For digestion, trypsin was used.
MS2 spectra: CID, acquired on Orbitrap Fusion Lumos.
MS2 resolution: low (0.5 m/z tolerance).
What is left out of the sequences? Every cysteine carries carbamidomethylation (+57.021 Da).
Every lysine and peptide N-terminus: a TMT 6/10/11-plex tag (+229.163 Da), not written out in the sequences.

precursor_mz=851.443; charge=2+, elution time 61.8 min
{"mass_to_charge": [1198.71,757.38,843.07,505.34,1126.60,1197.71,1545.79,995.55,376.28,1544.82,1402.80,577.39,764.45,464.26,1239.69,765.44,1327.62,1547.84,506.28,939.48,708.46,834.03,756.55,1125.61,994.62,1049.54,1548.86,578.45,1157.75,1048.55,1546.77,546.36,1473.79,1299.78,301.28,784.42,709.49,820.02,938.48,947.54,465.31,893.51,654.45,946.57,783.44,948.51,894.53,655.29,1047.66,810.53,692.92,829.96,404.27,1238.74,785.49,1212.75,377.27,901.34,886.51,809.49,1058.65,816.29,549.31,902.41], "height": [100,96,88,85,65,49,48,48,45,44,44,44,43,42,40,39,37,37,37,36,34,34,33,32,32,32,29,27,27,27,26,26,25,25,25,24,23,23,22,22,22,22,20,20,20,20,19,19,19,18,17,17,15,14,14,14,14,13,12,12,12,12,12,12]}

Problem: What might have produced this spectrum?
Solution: AYLMTEGSDEK
Confidence: 99%
Other candidates: none found

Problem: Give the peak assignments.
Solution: {"301.28": "b1", "376.28": "y1", "377.27": "y1 M+1", "464.26": "b2", "505.34": "y2", "506.28": "y2 M+1", "549.31": "a3", "577.39": "b3", "708.46": "b4", "764.45": "y5", "809.49": "b5", "893.51": "y6", "938.48": "b6", "994.62": "y7", "995.55": "b7", "1125.61": "y8", "1197.71": "b9", "1238.74": "y9"}

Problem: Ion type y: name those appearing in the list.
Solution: y1, y2, y5, y6, y7, y8 and y9.